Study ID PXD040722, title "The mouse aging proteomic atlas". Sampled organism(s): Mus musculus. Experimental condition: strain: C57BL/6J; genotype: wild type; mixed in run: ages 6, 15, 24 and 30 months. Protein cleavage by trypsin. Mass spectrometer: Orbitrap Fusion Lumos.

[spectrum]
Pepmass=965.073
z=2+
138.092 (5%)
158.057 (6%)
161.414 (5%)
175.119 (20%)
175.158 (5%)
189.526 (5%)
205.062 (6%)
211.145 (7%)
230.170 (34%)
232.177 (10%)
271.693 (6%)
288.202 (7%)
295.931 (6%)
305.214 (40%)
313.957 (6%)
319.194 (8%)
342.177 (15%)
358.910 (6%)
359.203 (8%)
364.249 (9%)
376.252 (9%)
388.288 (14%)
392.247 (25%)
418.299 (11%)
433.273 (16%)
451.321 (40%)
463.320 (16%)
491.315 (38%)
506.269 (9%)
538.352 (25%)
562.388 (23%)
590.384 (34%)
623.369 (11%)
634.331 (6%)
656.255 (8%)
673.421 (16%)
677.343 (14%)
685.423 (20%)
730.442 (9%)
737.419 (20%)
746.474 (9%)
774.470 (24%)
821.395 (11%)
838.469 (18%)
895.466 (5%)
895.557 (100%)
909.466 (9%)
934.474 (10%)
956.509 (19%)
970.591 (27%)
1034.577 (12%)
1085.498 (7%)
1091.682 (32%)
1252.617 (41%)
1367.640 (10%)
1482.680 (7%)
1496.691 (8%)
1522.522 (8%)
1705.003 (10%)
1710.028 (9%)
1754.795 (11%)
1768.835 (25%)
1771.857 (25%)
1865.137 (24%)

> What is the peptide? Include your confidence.
(+304.21)-SVVM(+15.99)TPVPLFSK(+304.21) 99%

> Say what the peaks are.
305.214 tag ion, 364.249 a1, 392.247 b1, 451.321 y1, 463.320 a2, 491.315 b2, 538.352 y2, 562.388 a3, 590.384 b3, 673.421 b4-CH4SO, 685.423 y3, 737.419 b4, 774.470 b5-CH4SO, 838.469 b5, 895.557 y5, 970.591 b7-CH4SO, 1091.682 y7